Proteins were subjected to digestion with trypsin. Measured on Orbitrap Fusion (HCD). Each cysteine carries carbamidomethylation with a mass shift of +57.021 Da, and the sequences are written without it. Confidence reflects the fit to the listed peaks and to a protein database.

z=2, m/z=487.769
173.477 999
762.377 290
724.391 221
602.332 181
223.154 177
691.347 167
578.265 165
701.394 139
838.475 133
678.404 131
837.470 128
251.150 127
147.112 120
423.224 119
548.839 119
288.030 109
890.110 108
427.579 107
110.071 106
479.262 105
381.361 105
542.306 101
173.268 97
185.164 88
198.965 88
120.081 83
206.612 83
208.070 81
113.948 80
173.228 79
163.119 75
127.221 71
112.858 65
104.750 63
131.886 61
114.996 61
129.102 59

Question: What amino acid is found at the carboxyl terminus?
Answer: It is lysine (K).

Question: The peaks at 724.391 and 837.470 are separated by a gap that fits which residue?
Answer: The match is leucine or isoleucine (L/I): gap 113.079, residue mass 113.084.

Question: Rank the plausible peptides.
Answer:
  HLTSLFEK (probable, 95%)

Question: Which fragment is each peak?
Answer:
- 110.071: imm. H
- 120.081: imm. F
- 129.102: y1-H2O
- 147.112: y1
- 223.154: a2
- 251.150: b2
- 423.224: y3
- 724.391: y6
- 837.470: y7
- 838.475: y7 iso1

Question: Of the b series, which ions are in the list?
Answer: b2.

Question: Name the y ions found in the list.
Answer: y1, y3, y6 and y7.